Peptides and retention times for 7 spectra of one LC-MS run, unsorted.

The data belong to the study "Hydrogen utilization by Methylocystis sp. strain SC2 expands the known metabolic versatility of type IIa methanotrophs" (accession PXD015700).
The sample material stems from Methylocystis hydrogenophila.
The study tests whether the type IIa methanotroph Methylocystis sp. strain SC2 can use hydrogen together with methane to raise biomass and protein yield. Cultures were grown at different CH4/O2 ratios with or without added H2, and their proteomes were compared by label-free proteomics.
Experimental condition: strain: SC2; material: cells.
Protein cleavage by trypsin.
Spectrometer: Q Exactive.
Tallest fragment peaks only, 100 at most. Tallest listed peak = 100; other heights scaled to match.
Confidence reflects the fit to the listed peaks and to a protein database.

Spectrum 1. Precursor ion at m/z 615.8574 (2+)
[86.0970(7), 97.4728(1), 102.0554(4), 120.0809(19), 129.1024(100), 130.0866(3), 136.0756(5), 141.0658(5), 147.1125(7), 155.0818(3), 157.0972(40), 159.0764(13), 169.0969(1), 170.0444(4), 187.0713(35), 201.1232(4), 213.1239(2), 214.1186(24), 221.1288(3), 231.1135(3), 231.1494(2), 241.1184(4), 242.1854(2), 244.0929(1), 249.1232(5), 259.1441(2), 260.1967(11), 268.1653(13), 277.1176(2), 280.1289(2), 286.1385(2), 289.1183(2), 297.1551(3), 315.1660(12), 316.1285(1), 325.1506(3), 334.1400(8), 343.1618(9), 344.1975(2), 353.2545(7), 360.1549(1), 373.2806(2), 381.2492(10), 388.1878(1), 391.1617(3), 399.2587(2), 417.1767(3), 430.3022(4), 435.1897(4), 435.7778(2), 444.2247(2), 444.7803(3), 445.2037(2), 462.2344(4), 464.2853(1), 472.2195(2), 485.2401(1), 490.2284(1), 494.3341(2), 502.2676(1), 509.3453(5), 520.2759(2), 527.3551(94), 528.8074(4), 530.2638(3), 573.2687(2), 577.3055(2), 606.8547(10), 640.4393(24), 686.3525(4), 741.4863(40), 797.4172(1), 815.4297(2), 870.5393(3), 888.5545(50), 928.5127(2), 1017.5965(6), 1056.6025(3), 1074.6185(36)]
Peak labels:
147.1125 → y1+
260.1967 → y2+
373.2806 → y3+
430.3022 → y4+
527.3551 → y5+
640.4393 → y6+
741.4863 → y7+
888.5545 → y8+
444.7803 → y8++
1017.5965 → y9+
1074.6185 → y10+
157.0972 → b2+
214.1186 → b3+
343.1618 → b4+
490.2284 → b5+
130.0866 → y1-NH3+
242.1854 → y2-H2O+
870.5393 → y8-H2O+
435.7778 → y8-H2O++
1056.6025 → y10-H2O+
528.8074 → y10-H2O++
325.1506 → b4-H2O+
472.2195 → b5-H2O+
573.2687 → b6-H2O+
686.3525 → b7-H2O+
129.1024 → a2+
315.1660 → a4+
462.2344 → a5+
606.8547 → precursor-H2O++
155.0818 → internal PG
159.0764 → internal GE-CO
187.0713 → internal GE
221.1288 → internal FT-CO
231.1135 → internal FT-H2O
249.1232 → internal FT
268.1653 → internal LPG
277.1176 → internal EF
286.1385 → internal VGE
316.1285 → internal GEF-H2O
334.1400 → internal GEF
381.2492 → internal LPGL
435.1897 → internal GEFT
86.0970 → imm(L/I)
102.0554 → imm(E)
120.0809 → imm(F)
Candidates:
* GVGEFTLPGLLK [99%]
tR = 95.9 min

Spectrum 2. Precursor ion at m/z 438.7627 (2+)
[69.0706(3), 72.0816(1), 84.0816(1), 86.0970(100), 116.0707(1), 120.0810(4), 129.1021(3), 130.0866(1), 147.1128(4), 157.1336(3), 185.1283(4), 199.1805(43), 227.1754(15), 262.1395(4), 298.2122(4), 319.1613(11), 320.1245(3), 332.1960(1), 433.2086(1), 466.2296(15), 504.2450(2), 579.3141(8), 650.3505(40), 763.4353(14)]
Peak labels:
147.1128 → y1+
262.1395 → y2+
319.1613 → y3+
466.2296 → y4+
579.3141 → y5+
650.3505 → y6+
763.4353 → y7+
227.1754 → b2+
298.2122 → b3+
129.1021 → y1-H2O+
130.0866 → y1-NH3+
199.1805 → a2+
157.1336 → internal LA-CO
185.1283 → internal LA
320.1245 → internal FGD
332.1960 → internal ALF
433.2086 → internal LFGD
84.0816 → imm(K-NH3)
86.0970 → imm(L/I)
120.0810 → imm(F)
Candidates:
* ILALFGDK [99%]
tR = 72.8 min

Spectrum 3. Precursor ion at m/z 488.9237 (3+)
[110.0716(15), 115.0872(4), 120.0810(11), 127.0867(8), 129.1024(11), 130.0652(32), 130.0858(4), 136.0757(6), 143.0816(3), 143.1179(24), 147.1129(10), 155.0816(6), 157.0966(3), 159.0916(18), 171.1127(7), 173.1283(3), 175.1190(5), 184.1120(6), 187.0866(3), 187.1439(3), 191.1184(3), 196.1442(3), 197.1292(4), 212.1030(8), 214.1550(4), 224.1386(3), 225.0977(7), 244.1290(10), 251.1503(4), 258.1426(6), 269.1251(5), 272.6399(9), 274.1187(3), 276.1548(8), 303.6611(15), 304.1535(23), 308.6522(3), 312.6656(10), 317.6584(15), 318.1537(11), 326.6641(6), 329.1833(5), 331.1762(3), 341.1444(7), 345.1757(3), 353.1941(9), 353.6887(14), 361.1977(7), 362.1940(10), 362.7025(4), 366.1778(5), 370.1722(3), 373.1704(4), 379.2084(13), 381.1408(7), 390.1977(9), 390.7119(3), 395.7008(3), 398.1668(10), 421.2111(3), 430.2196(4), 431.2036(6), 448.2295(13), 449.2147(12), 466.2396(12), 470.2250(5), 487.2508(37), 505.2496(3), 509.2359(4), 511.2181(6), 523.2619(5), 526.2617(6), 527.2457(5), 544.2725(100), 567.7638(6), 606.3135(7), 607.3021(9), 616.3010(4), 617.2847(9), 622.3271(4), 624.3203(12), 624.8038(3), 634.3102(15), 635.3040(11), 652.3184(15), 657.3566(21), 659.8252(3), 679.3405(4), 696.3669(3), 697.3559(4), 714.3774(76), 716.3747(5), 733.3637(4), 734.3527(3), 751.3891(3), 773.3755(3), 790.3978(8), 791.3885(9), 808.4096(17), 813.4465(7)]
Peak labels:
147.1129 → y1+
276.1548 → y2+
390.1977 → y3+
487.2508 → y4+
244.1290 → y4++
544.2725 → y5+
272.6399 → y5++
657.3566 → y6+
329.1833 → y6++
714.3774 → y7+
813.4465 → y8+
379.2084 → b3+
466.2396 → b4+
652.3184 → b5+
326.6641 → b5++
751.3891 → b6+
808.4096 → b7+
659.8252 → b12++
129.1024 → y1-H2O+
130.0858 → y1-NH3+
258.1426 → y2-H2O+
373.1704 → y3-NH3+
187.0866 → y3-NH3++
470.2250 → y4-NH3+
526.2617 → y5-H2O+
527.2457 → y5-NH3+
696.3669 → y7-H2O+
697.3559 → y7-NH3+
224.1386 → b2-H2O+
361.1977 → b3-H2O+
448.2295 → b4-H2O+
449.2147 → b4-NH3+
634.3102 → b5-H2O+
317.6584 → b5-H2O++
318.1537 → b5-NH3++
790.3978 → b7-H2O+
791.3885 → b7-NH3+
395.7008 → b7-H2O++
214.1550 → a2+
624.3203 → a5+
127.0867 → internal GP-CO
143.1179 → internal GL-CO
155.0816 → internal GP
157.0966 → internal VG
171.1127 → internal GL
212.1030 → internal PN
225.0977 → internal HS
251.1503 → internal IH
269.1251 → internal GPN
274.1187 → internal SW
341.1444 → internal PNE
398.1668 → internal GPNE
110.0716 → imm(H)
159.0916 → imm(W)
Candidates:
* QIHSWVGLGPNEK [99%]
tR = 49.7 min

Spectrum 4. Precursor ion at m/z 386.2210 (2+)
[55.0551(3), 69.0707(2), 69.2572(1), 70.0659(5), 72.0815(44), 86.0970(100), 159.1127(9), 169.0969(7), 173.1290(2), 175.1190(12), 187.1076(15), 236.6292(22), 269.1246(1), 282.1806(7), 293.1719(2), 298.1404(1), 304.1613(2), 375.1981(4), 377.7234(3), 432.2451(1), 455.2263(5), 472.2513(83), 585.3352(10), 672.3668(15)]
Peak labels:
175.1190 → y1+
304.1613 → y2+
375.1981 → y3+
472.2513 → y4+
236.6292 → y4++
585.3352 → y5+
293.1719 → y5++
672.3668 → y6+
187.1076 → b2+
455.2263 → y4-NH3+
169.0969 → b2-H2O+
282.1806 → b3-H2O+
159.1127 → a2+
298.1404 → internal PAE
70.0659 → imm(P)
72.0815 → imm(V)
86.0970 → imm(L/I)
Candidates:
* VSIPAER [99%]
tR = 29.6 min

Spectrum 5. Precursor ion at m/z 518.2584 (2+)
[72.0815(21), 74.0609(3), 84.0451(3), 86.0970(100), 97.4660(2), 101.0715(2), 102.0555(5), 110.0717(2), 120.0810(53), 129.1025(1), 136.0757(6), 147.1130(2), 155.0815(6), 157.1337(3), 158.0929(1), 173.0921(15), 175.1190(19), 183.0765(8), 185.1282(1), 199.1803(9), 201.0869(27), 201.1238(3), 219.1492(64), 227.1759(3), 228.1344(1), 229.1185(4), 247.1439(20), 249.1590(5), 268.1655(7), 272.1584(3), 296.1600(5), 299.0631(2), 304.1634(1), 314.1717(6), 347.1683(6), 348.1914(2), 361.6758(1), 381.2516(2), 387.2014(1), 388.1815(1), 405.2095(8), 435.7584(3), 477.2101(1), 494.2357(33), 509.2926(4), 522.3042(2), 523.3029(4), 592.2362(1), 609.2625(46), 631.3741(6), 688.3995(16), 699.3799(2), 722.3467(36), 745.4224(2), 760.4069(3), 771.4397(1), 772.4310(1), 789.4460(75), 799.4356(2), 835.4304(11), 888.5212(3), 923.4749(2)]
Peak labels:
175.1190 → y1+
347.1683 → y3+
494.2357 → y4+
609.2625 → y5+
722.3467 → y6+
361.6758 → y6++
835.4304 → y7+
201.0869 → b2+
314.1717 → b3+
158.0929 → y1-NH3+
477.2101 → y4-NH3+
592.2362 → y5-NH3+
183.0765 → b2-H2O+
296.1600 → b3-H2O+
102.0555 → a1+
173.0921 → a2+
157.1337 → internal AI-CO
185.1282 → internal AI
199.1803 → internal II-CO
201.1238 → internal ID-CO
227.1759 → internal II
229.1185 → internal ID
84.0451 → imm(E-H2O)
86.0970 → imm(L/I)
120.0810 → imm(F)
Candidates:
* EAIIDFGDR [99%]
Another precursor seems to contribute: FVTGLITER (2+, m/z 518.29): b2+ 247.1439, y2+ 304.1634, b3+ 348.1914, y3+ 405.2095, y5+ 631.3741, y6+ 688.3995, y7+ 789.4460
tR = 60.6 min

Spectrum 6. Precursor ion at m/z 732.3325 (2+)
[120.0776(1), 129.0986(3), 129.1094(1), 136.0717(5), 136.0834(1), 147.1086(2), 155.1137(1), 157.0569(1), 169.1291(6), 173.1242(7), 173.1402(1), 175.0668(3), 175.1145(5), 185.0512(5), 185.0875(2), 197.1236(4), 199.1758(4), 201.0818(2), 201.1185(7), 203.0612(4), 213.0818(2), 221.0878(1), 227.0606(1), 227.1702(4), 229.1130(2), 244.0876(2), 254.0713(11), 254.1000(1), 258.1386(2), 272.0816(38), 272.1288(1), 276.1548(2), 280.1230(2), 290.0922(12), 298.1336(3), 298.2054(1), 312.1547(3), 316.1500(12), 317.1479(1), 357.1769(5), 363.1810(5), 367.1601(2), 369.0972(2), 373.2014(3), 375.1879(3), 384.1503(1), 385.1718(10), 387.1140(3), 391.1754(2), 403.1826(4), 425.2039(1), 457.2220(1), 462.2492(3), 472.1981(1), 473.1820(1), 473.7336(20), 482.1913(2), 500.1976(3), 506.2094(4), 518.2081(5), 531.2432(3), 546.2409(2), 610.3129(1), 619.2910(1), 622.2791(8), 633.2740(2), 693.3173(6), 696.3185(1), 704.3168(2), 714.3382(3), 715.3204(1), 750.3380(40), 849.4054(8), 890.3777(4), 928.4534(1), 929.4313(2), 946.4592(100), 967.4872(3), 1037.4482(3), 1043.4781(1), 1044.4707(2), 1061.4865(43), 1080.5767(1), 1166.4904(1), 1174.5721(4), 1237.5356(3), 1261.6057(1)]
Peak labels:
363.1810 → y3+
462.2492 → y4+
622.2791 → y5+
693.3173 → y6+
750.3380 → y7+
849.4054 → y8+
425.2039 → y8++
946.4592 → y9+
473.7336 → y9++
1061.4865 → y10+
531.2432 → y10++
1174.5721 → y11+
1261.6057 → y12+
403.1826 → b4+
518.2081 → b5+
367.1601 → y7-NH3++
929.4313 → y9-NH3+
1043.4781 → y10-H2O+
385.1718 → b4-H2O+
500.1976 → b5-H2O+
696.3185 → b7-H2O+
375.1879 → a4+
312.1547 → internal DPV
316.1500 → internal SID
Candidates:
* DSSIDPVGAC[+57.0215]VGMR [99%]
tR = 57.7 min

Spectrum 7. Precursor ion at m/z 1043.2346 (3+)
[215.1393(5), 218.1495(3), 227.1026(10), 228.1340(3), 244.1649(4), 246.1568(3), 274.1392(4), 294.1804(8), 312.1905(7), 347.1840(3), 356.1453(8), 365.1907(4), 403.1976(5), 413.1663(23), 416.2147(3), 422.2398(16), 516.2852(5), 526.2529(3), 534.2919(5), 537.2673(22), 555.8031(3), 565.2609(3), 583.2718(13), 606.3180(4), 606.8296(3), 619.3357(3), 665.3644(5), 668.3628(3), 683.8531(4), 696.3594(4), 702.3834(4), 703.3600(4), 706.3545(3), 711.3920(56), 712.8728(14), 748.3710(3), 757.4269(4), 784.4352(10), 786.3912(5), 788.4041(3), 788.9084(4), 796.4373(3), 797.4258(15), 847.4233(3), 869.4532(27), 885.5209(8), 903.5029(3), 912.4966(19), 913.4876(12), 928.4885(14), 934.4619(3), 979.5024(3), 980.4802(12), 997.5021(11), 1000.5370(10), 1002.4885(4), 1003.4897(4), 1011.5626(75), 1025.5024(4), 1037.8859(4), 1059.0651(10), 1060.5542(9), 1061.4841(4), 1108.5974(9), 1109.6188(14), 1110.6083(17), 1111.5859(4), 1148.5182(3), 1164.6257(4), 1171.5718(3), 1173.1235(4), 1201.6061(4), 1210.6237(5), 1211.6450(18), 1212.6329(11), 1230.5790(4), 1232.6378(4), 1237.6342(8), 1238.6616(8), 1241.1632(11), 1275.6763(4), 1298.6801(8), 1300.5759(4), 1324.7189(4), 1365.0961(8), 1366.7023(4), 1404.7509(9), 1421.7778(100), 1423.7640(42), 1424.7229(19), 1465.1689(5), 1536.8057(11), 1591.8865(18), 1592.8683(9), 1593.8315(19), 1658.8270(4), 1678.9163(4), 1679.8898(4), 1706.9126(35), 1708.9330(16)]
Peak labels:
218.1495 → y2+
422.2398 → y4+
537.2673 → y5+
665.3644 → y6+
869.4532 → y8+
997.5021 → y9+
1110.6083 → y10+
555.8031 → y10++
1211.6450 → y11+
606.3180 → y11++
1324.7189 → y12+
1421.7778 → y13+
711.3920 → y13++
1591.8865 → y15+
796.4373 → y15++
1059.0651 → y20++
1241.1632 → y23++
274.1392 → b3+
534.2919 → b5+
784.4352 → b7+
912.4966 → b8+
1011.5626 → b9+
619.3357 → b11++
1366.7023 → b12+
683.8531 → b12++
1536.8057 → b14+
1593.8315 → b15+
797.4258 → b15++
1706.9126 → b16+
979.5024 → y9-H2O+
980.4802 → y9-NH3+
1404.7509 → y13-NH3+
702.3834 → y13-H2O++
1232.6378 → y23-NH3++
403.1976 → b4-H2O+
516.2852 → b5-H2O+
703.3600 → b13-H2O++
788.4041 → b15-H2O++
788.9084 → b15-NH3++
1000.5370 → b19-H2O++
1678.9163 → a16+
215.1393 → internal LT
227.1026 → internal PE
228.1340 → internal QV
294.1804 → internal PLT-H2O
312.1905 → internal PLT
356.1453 → internal PEE
365.1907 → internal HQV
413.1663 → internal PEEG
526.2529 → internal PEEGI
583.2718 → internal PEEGIG
Candidates:
* TATFIIHQVPEEGIGLPLTLQGFKDGFAK [99%]
tR = 104.1 min